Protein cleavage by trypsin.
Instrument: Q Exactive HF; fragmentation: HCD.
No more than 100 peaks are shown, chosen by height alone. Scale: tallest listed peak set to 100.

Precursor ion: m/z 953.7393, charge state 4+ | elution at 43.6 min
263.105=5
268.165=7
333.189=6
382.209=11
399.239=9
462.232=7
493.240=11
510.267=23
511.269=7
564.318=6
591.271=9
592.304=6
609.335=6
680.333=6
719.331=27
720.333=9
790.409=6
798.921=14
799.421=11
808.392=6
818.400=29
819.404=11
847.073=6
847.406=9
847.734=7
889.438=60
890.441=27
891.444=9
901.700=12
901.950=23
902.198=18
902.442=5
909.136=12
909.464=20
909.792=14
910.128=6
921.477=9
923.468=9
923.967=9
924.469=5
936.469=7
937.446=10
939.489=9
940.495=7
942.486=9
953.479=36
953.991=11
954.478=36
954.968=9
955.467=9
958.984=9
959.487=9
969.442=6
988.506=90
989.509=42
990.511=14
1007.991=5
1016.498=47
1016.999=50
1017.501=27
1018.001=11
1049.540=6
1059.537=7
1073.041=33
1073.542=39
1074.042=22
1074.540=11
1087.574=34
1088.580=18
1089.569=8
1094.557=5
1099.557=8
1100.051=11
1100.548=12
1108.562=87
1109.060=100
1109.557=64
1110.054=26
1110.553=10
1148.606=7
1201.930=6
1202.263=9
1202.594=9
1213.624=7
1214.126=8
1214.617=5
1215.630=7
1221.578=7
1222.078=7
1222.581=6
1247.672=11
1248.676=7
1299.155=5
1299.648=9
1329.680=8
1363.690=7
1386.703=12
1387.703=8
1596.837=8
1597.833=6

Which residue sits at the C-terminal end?
That is arginine (R).

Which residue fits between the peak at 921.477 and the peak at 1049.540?
The interval measures 128.063 and matches glutamine (Q), residue mass 128.059.

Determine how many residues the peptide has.
Length: 35 residues.

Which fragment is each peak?
333.189 is y3; 462.232 is y4; 591.271 is y5; 719.331 is y6; 818.400 is y7; 889.438 is y8; 988.506 is y9; 1087.574 is y10; 1215.630 is y11; 1329.680 is y12; 1386.703 is y13; 1596.837 is y15; 798.921 is y15^2; 680.333 is b6; 808.392 is b7; 921.477 is b8; 1049.540 is b9; 1148.606 is b10; 1247.672 is b11; 923.468 is b16^2; 958.984 is b17^2; 1016.498 is b18^2; 1073.041 is b19^2; 1108.562 is b20^2; 1213.624 is b22^2; 1299.155 is b24^2; 909.136 is b25^3; 790.409 is y15-NH3^2; 939.489 is y18-H2O^2; 1007.991 is b18-NH3^2; 1099.557 is b20-H2O^2; 268.165 is internal PLG; 382.209 is internal PLGN; 510.267 is internal PLGNQ; 609.335 is internal PLGNQV; 511.269 is internal PLGNQ 13C; 720.333 is y6 13C; 799.421 is y15^2 13C; 819.404 is y7 13C; 890.441 is y8 13C; 891.444 is y8 13C2; 909.464 is b25^3 13C; 909.792 is b25^3 13C2; 910.128 is b25^3 13C3; 923.967 is b16^2 13C; 924.469 is b16^2 13C2; 959.487 is b17^2 13C; 989.509 is y9 13C; 990.511 is y9 13C2; 1016.999 is b18^2 13C; 1017.501 is b18^2 13C2; 1018.001 is b18^2 13C3; 1073.542 is b19^2 13C; 1074.042 is b19^2 13C2; 1074.540 is b19^2 13C3; 1088.580 is y10 13C; 1100.051 is b20-H2O^2 13C; 1100.548 is b20-H2O^2 13C2; 1109.060 is b20^2 13C; 1109.557 is b20^2 13C2; 1110.054 is b20^2 13C3; 1214.126 is b22^2 13C; 1214.617 is b22^2 13C2; 1248.676 is b11 13C; 1299.648 is b24^2 13C; 1387.703 is y13 13C; 1597.833 is y15 13C

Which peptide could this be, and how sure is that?
DLNSLHQLQVVHQGFEADLAPLGNQVVAVQEEASR
Conf.: 99%